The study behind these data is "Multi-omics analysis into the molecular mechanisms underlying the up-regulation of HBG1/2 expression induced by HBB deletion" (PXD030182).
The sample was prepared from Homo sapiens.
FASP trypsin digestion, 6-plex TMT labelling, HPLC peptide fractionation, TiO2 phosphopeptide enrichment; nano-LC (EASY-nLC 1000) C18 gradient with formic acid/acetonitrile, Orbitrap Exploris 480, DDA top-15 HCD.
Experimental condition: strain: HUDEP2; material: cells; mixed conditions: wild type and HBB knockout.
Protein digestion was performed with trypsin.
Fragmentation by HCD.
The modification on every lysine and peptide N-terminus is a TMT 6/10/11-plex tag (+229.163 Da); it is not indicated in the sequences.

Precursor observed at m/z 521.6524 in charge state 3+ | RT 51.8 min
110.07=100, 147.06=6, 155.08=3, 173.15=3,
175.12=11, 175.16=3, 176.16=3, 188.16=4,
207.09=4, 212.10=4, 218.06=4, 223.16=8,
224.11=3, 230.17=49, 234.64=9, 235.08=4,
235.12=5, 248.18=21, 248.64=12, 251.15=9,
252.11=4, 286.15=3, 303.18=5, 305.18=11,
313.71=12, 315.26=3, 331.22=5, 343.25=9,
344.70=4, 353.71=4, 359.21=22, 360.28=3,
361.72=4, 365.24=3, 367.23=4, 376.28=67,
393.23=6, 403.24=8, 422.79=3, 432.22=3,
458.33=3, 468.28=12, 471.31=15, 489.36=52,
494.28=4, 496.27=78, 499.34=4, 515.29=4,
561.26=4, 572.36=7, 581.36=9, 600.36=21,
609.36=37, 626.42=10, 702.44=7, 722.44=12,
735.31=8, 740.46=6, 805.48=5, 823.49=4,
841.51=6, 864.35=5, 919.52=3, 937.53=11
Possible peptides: {"EHLLTNHLK": 0.99}
PTMs: only the fixed ones | Elemental formula: C65[13C]8H121N17[15N]2O18 | Mass error: +0.5 ppm | Intensity explained: 72% | Backbone bonds with an ion: 8 of 8 | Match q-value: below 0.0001 | From protein: RNA-binding protein RO60 (RO60, P10155) | Residues: 256-264 | Protein's organism: Homo sapiens | Stretches of unproven order: none
Interpreted peaks: 110.07: immonium H; 223.16: int(HL-CO); 224.11: int(NH-CO); 230.17: intact tag; 248.64: b2^2+; 251.15: int(HL); 252.11: int(NH); 305.18: b3^2+; 313.71: y3^2+; 331.22: a1; 359.21: b1; 361.72: b4^2+; 376.28: y1; 403.24: b5-H2O^2+; 468.28: a2; 489.36: y2; 496.27: b2; 581.36: a3; 609.36: b3; 626.42: y3; 722.44: b4; 740.46: y4; 805.48: b5-H2O; 823.49: b5; 841.51: y5; 919.52: b6-H2O; 937.53: b6